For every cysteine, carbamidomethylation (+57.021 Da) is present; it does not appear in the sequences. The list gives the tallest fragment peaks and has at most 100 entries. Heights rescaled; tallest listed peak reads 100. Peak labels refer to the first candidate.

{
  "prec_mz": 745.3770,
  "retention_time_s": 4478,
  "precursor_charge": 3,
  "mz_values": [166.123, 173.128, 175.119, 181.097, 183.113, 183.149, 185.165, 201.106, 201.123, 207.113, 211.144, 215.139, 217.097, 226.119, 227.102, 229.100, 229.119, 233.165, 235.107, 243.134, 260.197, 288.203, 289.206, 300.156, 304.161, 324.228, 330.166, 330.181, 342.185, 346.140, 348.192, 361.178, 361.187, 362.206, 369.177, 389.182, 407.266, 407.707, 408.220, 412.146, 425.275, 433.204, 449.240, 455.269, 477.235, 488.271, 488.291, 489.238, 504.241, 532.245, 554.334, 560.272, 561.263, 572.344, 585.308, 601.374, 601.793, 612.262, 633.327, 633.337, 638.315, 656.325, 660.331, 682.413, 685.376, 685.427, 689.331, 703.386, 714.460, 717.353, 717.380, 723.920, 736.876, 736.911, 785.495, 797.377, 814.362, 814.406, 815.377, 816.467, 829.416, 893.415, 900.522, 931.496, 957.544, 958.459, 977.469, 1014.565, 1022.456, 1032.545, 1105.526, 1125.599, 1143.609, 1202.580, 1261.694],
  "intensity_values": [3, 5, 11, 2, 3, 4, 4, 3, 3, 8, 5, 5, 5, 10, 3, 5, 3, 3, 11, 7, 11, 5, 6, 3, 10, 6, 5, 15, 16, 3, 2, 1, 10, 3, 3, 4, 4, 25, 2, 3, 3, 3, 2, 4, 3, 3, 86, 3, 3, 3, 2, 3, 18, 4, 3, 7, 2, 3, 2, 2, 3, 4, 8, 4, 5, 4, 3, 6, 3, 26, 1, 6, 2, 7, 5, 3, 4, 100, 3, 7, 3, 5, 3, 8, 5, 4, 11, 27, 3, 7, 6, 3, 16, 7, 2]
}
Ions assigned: y1 at 175.119 | int. PI-CO at 183.149 | a2 at 201.106 | int. ID-CO at 201.123 | int. AY-CO at 207.113 | int. PI at 211.144 | int. IT at 215.139 | int. PGA at 226.119 | b2 at 229.100 | int. ID at 229.119 | int. AY at 235.107 | y2 at 304.161 | int. PII at 324.228 | int. IDT at 330.166 | b3 at 342.185 | int. ITF at 362.206 | int. PGAY at 389.182 | y8 2+ at 407.707 | int. PIIT at 425.275 | y3 at 433.204 | b4 at 455.269 | int. TFID at 477.235 | y9 2+ at 489.238 | y4 at 504.241 | y5 at 561.263 | int. PIITF at 572.344 | y12 2+ at 601.793 | y6 at 660.331 | b6-H2O at 685.376 | int. PIITFI at 685.427 | b6 at 703.386 | y7 at 717.353 | y8-NH3 at 797.377 | y8 at 814.406 | b7 at 816.467 | b8 at 931.496 | y9 at 977.469 | b9 at 1032.545 | y11 at 1105.526 | y12 at 1202.580
Candidates, best first:
* MPIITFIDTPGAYPGVGAEER: 0.99
Formula: C101H156N24O31S
Calculated monoisotopic mass: 2233.1089 Da
Share of listed intensity explained: 53%
Bonds covered: 17 of 20
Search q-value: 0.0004
Source protein: Acetyl-coenzyme A carboxylase carboxyl transferase subunit alpha (accA, P0ABD6)
Protein positions: 155-175
Protein's organism: Escherichia coli
Order taken from the database: M1-P2, T5-F6, G11-A12

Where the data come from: This one is from Escherichia coli. Conditions of this sample: run type: fraction series; strain: K12; material: affinity pull-down eluate from cell lysate; genotype: SPA-tagged yacL; treatment: anti-FLAG pull-down, bait YacL; extract: sulfo-SDA crosslinked tryptic peptides, peptide size exclusion fraction; fraction: SEC fraction 09. Enzyme: trypsin. Acquired on Orbitrap Fusion Lumos.